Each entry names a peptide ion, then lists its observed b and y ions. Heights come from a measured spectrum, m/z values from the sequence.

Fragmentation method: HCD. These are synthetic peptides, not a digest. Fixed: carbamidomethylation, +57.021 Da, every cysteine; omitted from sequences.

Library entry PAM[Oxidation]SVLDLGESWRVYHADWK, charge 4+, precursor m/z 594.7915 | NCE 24
767.3653 : 1000 "y12(2+)",
730.3440 : 620 "b7",
333.1921 : 489 "y2",
881.4208 : 382 "y14(2+)",
681.9913 : 379 "b18(3+)",
502.2330 : 352 "b5",
674.3333 : 305 "y10(2+)",
823.9073 : 265 "y13(2+)",
549.6073 : 245 "y13(3+)",
738.8546 : 230 "y11(2+)",
147.1128 : 162 "y1",
587.9496 : 154 "y14(3+)",
316.1326 : 118 "b3",
937.9628 : 102 "y15(2+)",
615.3171 : 98 "b6",
169.0972 : 95 "b2",
511.9126 : 85 "y12(3+)",
630.8173 : 73 "y9(2+)",
519.2562 : 69 "y4",
736.6896 : 69 "y18(3+)",
403.1646 : 68 "b4",
987.4971 : 68 "y16(2+)",
656.3151 : 67 "y5",
459.7271 : 66 "y7(2+)"

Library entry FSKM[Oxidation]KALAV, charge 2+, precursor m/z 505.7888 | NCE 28
447.2493 : 1000 "b8(2+)",
432.2546 : 480 "y8(2+)",
189.1234 : 454 "y2",
411.7307 : 402 "b7(2+)",
388.7386 : 393 "y7(2+)",
822.4542 : 259 "b7",
235.1077 : 180 "b2",
648.3749 : 164 "y6",
118.0863 : 153 "y1",
776.4698 : 143 "y7",
709.3702 : 120 "b6",
863.5019 : 83 "y8",
893.4913 : 82 "b8",
501.3395 : 79 "y5",
355.1887 : 73 "b6(2+)",
363.2027 : 58 "b3",
638.3331 : 56 "b5",
510.2381 : 42 "b4",
302.2074 : 40 "y3",
373.2445 : 19 "y4",
319.6702 : 4 "b5(2+)"

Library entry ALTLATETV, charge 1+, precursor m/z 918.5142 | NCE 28
286.1761 : 1000 "b3",
470.2973 : 605 "b5",
399.2602 : 490 "b4",
571.3450 : 303 "b6",
700.3876 : 246 "b7",
219.1339 : 207 "y2",
801.4352 : 204 "b8",
185.1284 : 159 "b2",
520.2613 : 113 "y5",
449.2242 : 101 "y4",
633.3454 : 94 "y6",
348.1765 : 64 "y3",
734.3931 : 49 "y7",
118.0863 : 20 "y1"

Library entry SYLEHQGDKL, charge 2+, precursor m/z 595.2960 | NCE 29
251.1026 : 1000 "b2",
939.4894 : 639 "y8",
470.2484 : 638 "y8(2+)",
826.4053 : 520 "y7",
697.3628 : 495 "y6",
930.3952 : 370 "b8",
260.1969 : 253 "y2",
364.1867 : 253 "b3",
551.7800 : 233 "y9(2+)",
529.7487 : 220 "b9(2+)",
560.3038 : 200 "y5",
630.2882 : 154 "b5",
432.2453 : 153 "y4",
758.3468 : 137 "b6",
413.7063 : 80 "y7(2+)",
349.1850 : 76 "y6(2+)",
493.2293 : 75 "b4",
132.1019 : 74 "y1",
815.3682 : 60 "b7",
1058.4901 : 60 "b9",
375.2238 : 44 "y3",
465.7012 : 16 "b8(2+)",
1102.5527 : 8 "y9"

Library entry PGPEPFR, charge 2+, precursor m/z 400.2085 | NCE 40
175.1190 : 1000 "y1",
419.2401 : 389 "y3",
155.0815 : 379 "b2",
702.3569 : 337 "y6",
645.3355 : 81 "y5",
548.2827 : 46 "y4"

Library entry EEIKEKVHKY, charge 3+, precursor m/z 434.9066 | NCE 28
561.3193 : 1000 "b9(2+)",
522.8137 : 579 "y8(2+)",
466.2716 : 486 "y7(2+)",
447.2350 : 303 "y3",
182.0812 : 302 "y1",
310.1761 : 207 "y2",
546.3035 : 133 "y4",
273.6554 : 132 "y4(2+)",
587.3350 : 125 "y9(2+)",
259.0925 : 110 "b2",
402.2242 : 105 "y6(2+)",
803.4410 : 101 "y6",
497.2718 : 91 "b8(2+)",
337.7029 : 77 "y5(2+)",
224.1212 : 57 "y3(2+)",
674.3984 : 45 "y5",
629.3141 : 28 "b5",
757.4091 : 23 "b6",
993.5364 : 18 "b8"